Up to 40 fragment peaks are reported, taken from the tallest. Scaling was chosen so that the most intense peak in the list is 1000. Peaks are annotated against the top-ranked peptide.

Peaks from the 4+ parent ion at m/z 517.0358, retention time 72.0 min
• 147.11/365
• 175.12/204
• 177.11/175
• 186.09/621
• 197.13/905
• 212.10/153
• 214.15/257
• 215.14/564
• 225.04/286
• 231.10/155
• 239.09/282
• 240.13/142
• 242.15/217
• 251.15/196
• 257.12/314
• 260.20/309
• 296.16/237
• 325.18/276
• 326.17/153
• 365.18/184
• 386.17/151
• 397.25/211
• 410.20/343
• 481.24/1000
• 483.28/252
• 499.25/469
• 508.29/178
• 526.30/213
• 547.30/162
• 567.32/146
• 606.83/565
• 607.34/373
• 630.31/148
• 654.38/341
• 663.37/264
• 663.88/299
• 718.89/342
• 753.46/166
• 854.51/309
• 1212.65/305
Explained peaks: 147.11 y1, 260.20 y2, 397.25 y3, 526.30 y4, 654.38 y5, 753.46 y6, 854.51 y7, 1212.65 y10, 606.83 y10++, 663.37 y11++, 499.25 b5, 508.29 y4-H2O, 483.28 y8-NH3++, 547.30 y9-H2O++, 718.89 y12-NH3++, 296.16 b3-H2O, 410.20 b4-H2O, 481.24 b5-H2O, 215.14 a2, 186.09 internal-AN, 214.15 internal-LQ-CO, 231.10 internal-TE, 242.15 internal-LQ, 251.15 internal-HI, 257.12 internal-ANA, 663.88 y11++ 13C
Possible peptides:
1. EIANALQITEQTVKEHIK | near certain, 99%
Cleavages seen: 10 of 17 | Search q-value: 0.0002 | From protein: HTH luxR-type domain-containing protein (NITMOv2_3419, A0A0K2GFT1) | Residues: 164-181 | Order not fixed by the main ion series: E1-A5, L6-Q7, T9-Q11

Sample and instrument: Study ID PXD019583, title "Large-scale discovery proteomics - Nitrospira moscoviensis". The sample under study is from Nitrospira moscoviensis. The sample: run type: fraction series; strain: M-1; genome: NZ_CP011801.1; material: cells; medium: NOB mineral salts medium with nitrite; setting: membrane bioreactor, steady state; extract: soluble protein fraction, high pH reversed-phase fractionated; fraction: high pH fraction 5. Protease: trypsin. Spectra were acquired on Q Exactive.